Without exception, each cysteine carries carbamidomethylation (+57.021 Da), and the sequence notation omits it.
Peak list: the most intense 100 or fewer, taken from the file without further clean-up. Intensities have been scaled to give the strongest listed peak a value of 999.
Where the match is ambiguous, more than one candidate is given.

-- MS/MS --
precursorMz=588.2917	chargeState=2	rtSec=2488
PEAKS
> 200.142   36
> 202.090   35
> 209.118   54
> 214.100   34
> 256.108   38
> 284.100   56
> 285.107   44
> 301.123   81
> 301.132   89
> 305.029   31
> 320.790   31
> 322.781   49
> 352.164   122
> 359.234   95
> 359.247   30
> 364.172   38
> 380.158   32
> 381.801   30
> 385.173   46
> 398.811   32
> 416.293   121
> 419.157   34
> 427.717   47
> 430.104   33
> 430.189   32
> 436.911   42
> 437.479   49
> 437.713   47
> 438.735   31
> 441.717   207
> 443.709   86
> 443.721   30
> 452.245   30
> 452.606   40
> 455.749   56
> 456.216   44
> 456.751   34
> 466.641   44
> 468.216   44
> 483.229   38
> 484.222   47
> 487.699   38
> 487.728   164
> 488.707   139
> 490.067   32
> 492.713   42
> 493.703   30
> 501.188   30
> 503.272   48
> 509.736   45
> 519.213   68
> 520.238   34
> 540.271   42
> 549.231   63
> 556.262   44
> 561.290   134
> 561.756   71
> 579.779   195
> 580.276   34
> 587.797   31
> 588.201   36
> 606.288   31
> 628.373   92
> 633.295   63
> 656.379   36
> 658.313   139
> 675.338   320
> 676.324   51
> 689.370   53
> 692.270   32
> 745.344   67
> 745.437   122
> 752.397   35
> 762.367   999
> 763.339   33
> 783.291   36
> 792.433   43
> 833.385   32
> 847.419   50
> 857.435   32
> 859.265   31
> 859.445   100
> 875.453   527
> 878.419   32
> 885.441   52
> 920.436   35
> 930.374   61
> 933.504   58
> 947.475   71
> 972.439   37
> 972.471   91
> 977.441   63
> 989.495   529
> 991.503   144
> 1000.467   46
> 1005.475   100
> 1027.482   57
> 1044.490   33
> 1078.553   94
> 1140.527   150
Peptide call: WNLSNSDIAR
Confidence: 0.99
Theoretical neutral mass: 1174.5731 Da; Precursor error: -3.6 ppm; Matched intensity: 43%; Bond coverage: 6 of 9; Protein match: Metalloendopeptidase (ASTL, A0AAA9SZV8); Organism: Bos taurus; Neutral mass: 1174.569 Da
Fragment annotation: 359.234 y3, 561.290 y5, 675.338 y6, 762.367 y7, 875.453 y8, 989.495 y9, 301.132 b2, 658.313 y6-NH3, 745.344 y7-NH3, 857.435 y8-H2O, 972.471 y9-NH3, 284.100 b2-NH3, 483.229 b4-H2O, 484.222 b4-NH3, 579.779 precursor-NH3++, 430.189 int NSDI, 580.276 precursor-NH3++ M+1

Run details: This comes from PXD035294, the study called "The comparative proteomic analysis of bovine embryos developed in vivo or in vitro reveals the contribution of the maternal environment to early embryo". The sample originates from Bos taurus. Conditions of this sample: material: pool of 4 embryos; time: 4-6 cell stage. Proteolysis: trypsin. Acquisition instrument: timsTOF.